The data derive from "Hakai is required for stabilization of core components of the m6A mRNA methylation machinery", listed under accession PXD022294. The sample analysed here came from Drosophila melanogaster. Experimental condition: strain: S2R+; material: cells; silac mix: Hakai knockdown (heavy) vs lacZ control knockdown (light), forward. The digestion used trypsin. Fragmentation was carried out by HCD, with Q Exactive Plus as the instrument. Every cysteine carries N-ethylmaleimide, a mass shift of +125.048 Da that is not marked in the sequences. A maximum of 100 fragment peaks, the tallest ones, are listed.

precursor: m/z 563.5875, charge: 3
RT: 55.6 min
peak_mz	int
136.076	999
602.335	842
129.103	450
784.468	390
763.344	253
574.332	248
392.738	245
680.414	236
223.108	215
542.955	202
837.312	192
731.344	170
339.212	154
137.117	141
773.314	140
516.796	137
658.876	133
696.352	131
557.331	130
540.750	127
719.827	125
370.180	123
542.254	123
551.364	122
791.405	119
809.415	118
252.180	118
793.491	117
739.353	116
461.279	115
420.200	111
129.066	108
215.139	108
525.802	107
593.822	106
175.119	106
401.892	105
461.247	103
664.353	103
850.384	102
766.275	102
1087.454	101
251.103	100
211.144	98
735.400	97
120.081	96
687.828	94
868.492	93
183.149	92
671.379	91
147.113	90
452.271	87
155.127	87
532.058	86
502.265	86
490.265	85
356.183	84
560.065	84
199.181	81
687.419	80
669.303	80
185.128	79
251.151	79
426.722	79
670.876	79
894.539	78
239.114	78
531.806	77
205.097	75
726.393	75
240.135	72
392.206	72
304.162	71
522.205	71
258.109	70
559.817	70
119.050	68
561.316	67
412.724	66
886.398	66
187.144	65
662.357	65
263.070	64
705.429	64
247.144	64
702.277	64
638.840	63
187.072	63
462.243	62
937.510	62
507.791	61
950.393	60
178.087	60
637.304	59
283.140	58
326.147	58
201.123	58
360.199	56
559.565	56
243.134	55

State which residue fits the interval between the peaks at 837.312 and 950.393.
Subtraction gives 113.081, which matches the residue mass of leucine or isoleucine (L/I) (113.084).

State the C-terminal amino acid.
Lysine (K).

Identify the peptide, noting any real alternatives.
YSTHLHLAEDCM[Oxidation]K
Match confidence: very strong, 99%

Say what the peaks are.
129.103: y1-H2O, 136.076: Imm-Y, 147.113: y1, 223.108: a2, 251.103: b2, 326.147: int(STH), 370.180: b6^2, 426.722: b7^2, 462.243: b8^2, 522.205: y3, 542.254: precursor-CH4SO^3, 637.304: y10-CH4SO^2, 669.303: y10^2, 687.828: y11-CH4SO^2, 702.277: y5-CH4SO, 719.827: y11^2, 731.344: y12-CH4SO^2, 739.353: b6, 763.344: y12^2, 766.275: y5, 773.314: y6-CH4SO, 837.312: y6, 886.398: y7-CH4SO, 950.393: y7, 1087.454: y8

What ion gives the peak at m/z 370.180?
Identity of m/z 370.180: b6^2 - the first 6 residues (YSTHLH), charge 2+.